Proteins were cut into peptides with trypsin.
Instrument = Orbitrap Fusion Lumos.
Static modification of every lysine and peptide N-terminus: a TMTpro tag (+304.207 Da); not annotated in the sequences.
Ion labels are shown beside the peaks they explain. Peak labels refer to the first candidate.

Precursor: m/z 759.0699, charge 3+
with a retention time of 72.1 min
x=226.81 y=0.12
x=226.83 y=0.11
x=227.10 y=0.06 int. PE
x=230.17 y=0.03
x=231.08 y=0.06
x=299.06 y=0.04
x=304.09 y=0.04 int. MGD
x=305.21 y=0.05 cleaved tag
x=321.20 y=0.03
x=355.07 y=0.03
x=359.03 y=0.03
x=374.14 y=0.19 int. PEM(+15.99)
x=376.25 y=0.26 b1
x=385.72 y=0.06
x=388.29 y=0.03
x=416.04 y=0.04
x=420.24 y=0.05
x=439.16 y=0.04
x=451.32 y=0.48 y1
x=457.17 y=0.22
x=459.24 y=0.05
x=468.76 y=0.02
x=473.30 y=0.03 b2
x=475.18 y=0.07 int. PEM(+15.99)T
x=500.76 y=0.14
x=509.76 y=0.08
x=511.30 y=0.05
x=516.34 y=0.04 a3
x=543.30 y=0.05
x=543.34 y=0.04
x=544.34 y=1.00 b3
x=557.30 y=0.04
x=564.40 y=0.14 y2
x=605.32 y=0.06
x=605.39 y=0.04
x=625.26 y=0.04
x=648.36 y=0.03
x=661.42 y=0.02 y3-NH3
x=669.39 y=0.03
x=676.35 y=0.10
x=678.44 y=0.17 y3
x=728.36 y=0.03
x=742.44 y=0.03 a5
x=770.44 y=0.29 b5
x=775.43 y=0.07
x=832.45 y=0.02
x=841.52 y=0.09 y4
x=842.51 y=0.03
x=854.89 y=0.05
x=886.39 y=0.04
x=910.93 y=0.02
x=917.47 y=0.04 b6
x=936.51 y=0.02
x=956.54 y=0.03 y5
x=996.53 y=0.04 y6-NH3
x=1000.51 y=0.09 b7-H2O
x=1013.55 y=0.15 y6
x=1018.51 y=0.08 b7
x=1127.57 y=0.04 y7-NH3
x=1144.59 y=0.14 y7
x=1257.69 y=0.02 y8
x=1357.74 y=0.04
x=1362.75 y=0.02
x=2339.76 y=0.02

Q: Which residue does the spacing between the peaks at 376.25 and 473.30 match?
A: They sit 97.05 apart, and that matches proline (P) (residue mass 97.05).

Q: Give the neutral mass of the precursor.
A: That works out to 2274.188 Da: (m/z − 1.00728) × 3.

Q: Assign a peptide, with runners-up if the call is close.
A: APAPEM(+15.99)TIMGDYNLK
Confidence: 0.99

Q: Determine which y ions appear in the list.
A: y1, y2, y3, y4, y5, y6, y7 and y8.